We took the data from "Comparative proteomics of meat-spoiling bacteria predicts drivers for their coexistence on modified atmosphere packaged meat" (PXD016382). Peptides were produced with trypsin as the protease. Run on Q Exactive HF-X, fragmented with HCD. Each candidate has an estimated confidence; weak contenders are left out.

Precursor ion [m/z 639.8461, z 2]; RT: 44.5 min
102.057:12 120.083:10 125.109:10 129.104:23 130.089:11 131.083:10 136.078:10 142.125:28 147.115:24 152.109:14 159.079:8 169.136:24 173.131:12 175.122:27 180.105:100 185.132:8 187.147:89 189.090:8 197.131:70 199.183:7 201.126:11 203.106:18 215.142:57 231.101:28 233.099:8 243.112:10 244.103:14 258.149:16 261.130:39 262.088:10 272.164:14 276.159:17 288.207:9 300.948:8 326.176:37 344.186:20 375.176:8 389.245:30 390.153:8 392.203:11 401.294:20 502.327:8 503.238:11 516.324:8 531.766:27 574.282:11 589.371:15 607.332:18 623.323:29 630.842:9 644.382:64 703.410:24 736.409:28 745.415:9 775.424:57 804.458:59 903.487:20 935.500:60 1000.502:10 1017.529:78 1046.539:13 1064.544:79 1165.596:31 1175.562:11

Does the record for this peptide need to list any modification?
None.

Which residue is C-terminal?
Lysine [K].

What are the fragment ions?
147.115 = y1 | 276.159 = y2 | 389.245 = y3 | 502.327 = y4 | 703.410 = y6 | 804.458 = y7 | 935.500 = y8 | 1064.544 = y9 | 1165.596 = y10 | 215.142 = b2 | 344.186 = b3 | 129.104 = y1-H2O | 130.089 = y1-NH3 | 258.149 = y2-H2O | 1046.539 = y9-H2O | 197.131 = b2-H2O | 326.176 = b3-H2O | 187.147 = a2 | 630.842 = p-H2O++ | 173.131 = int. SI-CO | 201.126 = int. SI | 203.106 = int. TE-CO | 231.101 = int. TE | 233.099 = int. MT | 102.057 = Imm-E

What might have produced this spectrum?
LTEMTNSILEK
Conf.: firm
Likely also present: IM[Oxidation]NQMGADILR (2+, m/z 639.33): 175.122 = y1 | 261.130 = b2 | 288.207 = y2 | 375.176 = b3 | 401.294 = y3 | 503.238 = b4 | 516.324 = y4 | 644.382 = y6 | 775.424 = y7 | 903.487 = y8 | 1017.529 = y9